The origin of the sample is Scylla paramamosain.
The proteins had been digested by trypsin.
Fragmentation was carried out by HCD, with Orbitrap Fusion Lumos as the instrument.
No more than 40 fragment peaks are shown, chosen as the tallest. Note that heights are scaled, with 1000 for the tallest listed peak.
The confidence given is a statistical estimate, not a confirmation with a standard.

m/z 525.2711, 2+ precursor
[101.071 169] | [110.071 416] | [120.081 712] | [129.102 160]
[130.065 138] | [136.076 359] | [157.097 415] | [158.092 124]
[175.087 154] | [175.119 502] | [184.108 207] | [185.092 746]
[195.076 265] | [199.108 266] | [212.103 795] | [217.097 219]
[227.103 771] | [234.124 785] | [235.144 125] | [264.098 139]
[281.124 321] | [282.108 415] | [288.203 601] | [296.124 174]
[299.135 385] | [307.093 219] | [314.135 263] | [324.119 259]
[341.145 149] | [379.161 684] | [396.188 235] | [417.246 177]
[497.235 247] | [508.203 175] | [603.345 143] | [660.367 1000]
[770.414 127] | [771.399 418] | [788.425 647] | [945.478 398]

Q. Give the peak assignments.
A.
175.119,y1 +R
288.203,y2 +L
417.246,y3 +E
603.345,y5 +SV
660.367,y6 +G
788.425,y7 +Q
158.092,y1-NH3
770.414,y7-H2O
771.399,y7-NH3
234.124,a2
101.071,imm. Q
120.081,imm. F

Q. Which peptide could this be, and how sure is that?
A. NFQGSVELR [0.99]